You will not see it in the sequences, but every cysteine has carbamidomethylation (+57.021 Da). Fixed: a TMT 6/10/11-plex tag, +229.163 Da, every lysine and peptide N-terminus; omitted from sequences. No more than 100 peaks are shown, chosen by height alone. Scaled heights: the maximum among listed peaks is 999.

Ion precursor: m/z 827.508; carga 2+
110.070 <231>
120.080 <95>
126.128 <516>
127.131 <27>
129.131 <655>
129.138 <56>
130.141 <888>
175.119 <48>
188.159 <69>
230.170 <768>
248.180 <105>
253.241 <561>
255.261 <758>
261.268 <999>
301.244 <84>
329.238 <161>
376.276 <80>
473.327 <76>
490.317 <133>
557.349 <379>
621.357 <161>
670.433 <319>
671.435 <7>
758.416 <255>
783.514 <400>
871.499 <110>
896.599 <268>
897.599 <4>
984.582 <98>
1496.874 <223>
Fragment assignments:
mz,ion
376.28,y1
490.32,y2
621.36,y3
758.42,y4
871.50,y5
984.58,y6
329.24,b1
557.35,b3
670.43,b4
783.51,b5
896.60,b6
301.24,a1
110.07,Imm-H
230.17,intact tag
126.13,reporter ion
127.13,reporter ion
129.13,reporter ion
129.14,reporter ion
130.14,reporter ion
671.44,b4 iso1
897.60,b6 iso1
Match: VIDLLLHMNK
Chance of being right: 99%
Mods: only the fixed ones
Molecular formula: C70[13C]8H134N16[15N]2O18S
Theoretical neutral mass: 1653.0053 Da
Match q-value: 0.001
Protein's organism: Mytilus galloprovincialis
Stretches of unproven order: I2-D3

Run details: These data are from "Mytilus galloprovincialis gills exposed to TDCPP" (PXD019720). Species: Mytilus galloprovincialis. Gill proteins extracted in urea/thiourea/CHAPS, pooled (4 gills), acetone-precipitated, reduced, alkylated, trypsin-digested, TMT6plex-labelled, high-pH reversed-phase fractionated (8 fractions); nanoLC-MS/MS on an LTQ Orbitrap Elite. Protease for the digest: trypsin. Which instrument? LTQ Orbitrap Elite.